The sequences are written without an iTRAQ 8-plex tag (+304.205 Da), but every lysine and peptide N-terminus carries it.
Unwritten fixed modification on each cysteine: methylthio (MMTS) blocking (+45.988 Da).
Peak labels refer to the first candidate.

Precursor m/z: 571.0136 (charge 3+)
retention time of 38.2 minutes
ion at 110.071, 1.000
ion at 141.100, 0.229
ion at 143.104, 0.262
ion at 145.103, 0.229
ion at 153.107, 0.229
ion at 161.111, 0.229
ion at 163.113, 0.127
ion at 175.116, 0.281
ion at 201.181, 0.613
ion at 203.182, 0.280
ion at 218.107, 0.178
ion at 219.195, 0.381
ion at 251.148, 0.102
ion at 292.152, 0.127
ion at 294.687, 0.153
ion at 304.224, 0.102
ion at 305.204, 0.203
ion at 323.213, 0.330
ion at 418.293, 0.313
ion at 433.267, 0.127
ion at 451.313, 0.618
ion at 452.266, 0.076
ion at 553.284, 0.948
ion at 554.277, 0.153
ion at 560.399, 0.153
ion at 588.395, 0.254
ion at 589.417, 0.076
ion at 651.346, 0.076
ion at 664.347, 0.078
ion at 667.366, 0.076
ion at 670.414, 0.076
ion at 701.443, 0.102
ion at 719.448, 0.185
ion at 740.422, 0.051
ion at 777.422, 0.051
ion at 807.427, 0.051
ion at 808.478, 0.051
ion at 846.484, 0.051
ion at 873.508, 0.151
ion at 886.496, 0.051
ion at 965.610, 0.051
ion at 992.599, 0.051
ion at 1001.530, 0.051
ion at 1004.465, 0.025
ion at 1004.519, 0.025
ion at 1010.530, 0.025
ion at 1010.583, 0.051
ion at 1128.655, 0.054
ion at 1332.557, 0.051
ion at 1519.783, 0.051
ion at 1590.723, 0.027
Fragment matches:
m/z 110.071: Imm-H
m/z 451.313: y1+
m/z 418.293: b1+
m/z 588.395: b3+
m/z 719.448: b4+
m/z 294.687: y2++
m/z 560.399: a3+
m/z 873.508: b6+
m/z 701.443: b4-H2O+
m/z 992.599: y6+
m/z 1010.583: b7+
Rank 1: IGIMPGHIHK
ID confidence: 99%
Modifications: only the fixed ones
Elemental formula: C64[13C]14H131N21[15N]2O17S
Precursor mass error: -2.0 ppm
Share of listed intensity explained: 33%
Bond coverage: 7 of 9
Neutral mass: 1710.019 Da
Residues the ladder does not order: G2-I3, P5-G6

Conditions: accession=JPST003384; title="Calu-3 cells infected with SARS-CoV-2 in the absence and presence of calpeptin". The sample was obtained from Homo sapiens. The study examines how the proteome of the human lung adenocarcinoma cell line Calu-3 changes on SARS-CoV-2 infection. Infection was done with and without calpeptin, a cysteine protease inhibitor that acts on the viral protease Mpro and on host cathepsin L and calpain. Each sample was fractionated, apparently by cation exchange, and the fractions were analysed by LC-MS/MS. The sample: strain: Calu-3; material: cells. Protein digestion was performed with trypsin. Measurements were performed with TripleTOF 5600 as the instrument.